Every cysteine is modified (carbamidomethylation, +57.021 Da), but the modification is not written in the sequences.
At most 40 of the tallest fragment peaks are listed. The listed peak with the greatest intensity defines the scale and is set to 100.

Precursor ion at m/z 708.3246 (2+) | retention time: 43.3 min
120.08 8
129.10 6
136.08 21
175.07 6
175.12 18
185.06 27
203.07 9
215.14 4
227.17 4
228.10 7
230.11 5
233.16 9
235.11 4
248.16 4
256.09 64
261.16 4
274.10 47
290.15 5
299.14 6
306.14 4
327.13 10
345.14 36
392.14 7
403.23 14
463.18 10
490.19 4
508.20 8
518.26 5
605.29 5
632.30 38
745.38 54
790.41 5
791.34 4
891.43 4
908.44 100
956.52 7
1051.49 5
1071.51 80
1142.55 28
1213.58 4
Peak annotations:
| m/z | ion |
|---|---|
| 136.08 | Y immonium |
| 175.07 | a2 |
| 175.12 | y1 |
| 185.06 | b2-H2O |
| 203.07 | b2 |
| 230.11 | internal SAA |
| 235.11 | internal AY |
| 256.09 | b3-H2O |
| 274.10 | b3 |
| 290.15 | y2 |
| 306.14 | internal AAY |
| 327.13 | b4-H2O |
| 345.14 | b4 |
| 403.23 | y3 |
| 490.19 | b5-H2O |
| 508.20 | b5 |
| 518.26 | y4 |
| 632.30 | y5 |
| 745.38 | y6 |
| 908.44 | y7 |
| 1071.51 | y8 |
| 1142.55 | y9 |
| 1213.58 | y10 |
Likeliest peptide: DSAAYYLNDLDR (confident, 99%)
Chemical formula: C61H90N16O23
Calculated mass: 1414.6365 Da
Precursor error: -1.3 ppm
Share of listed intensity explained: 86%
Residues the ladder does not order: D1-S2

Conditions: The sample derives from Homo sapiens. Fragmentation by HCD.